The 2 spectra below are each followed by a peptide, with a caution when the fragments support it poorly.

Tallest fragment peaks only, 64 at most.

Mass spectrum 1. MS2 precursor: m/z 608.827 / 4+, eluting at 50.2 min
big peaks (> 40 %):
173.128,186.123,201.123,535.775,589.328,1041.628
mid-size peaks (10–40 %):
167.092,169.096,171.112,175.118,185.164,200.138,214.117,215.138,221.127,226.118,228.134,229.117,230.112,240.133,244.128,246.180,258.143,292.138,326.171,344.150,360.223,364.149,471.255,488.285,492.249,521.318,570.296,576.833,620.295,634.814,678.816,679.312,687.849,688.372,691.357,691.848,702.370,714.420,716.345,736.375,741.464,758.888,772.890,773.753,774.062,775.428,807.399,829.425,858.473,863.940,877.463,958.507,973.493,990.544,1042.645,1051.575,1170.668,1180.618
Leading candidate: LGVTFDKISPH(+57.02)EYLSVTQNVK, 0.80 / something unlisted, 0.20
Matched peaks: 246.180: y2; 360.223: y3; 488.285: y4; 589.328: y5; 775.428: y7; 1051.575: y9; 1180.618: y10; 687.849: y11++; 736.375: y12++; 171.112: b2; 691.357: b12++; 772.890: b13++; 829.425: b14++; 471.255: y4-NH3; 863.940: b15-H2O++; 240.133: int. GVT-H2O; 258.143: int. GVT; 364.149: int. TFD

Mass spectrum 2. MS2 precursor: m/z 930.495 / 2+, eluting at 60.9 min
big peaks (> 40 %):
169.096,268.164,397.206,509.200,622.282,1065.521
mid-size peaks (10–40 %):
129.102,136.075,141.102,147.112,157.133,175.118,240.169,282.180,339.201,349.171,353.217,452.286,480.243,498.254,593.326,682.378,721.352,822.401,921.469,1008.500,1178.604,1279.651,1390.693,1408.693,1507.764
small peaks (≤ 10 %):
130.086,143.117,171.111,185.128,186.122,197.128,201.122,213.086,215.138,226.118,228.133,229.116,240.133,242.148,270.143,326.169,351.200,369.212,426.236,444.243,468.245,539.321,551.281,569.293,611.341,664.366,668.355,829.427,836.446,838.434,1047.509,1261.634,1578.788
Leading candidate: VLPAAETLGSVTVIC(+57.02)SDK, 0.75 / something unlisted, 0.25
Matched peaks: 147.112: y1; 349.171: y3; 509.200: y4; 622.282: y5; 721.352: y6; 822.401: y7; 921.469: y8; 1008.500: y9; 1065.521: y10; 1178.604: y11; 1279.651: y12; 1408.693: y13; 452.286: b5; 682.378: b7; 129.102: y1-H2O; 130.086: y1-NH3; 1047.509: y10-H2O; 1261.634: y12-H2O; 1390.693: y13-H2O; 664.366: b7-H2O; 141.102: int. PA-CO; 143.117: int. LG-CO; 169.096: int. PA; 171.111: int. LG; 197.128: int. TL-H2O; 201.122: int. VT; 215.138: int. TL; 240.133: int. PAA; 282.180: int. LPA; 353.217: int. LPAA

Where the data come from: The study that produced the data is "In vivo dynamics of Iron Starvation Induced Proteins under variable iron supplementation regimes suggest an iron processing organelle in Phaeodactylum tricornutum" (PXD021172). Sample origin: Phaeodactylum tricornutum. Recorded for this sample: material: cells. The proteins underwent trypsin digestion. For these measurements the instrument was Q Exactive Plus.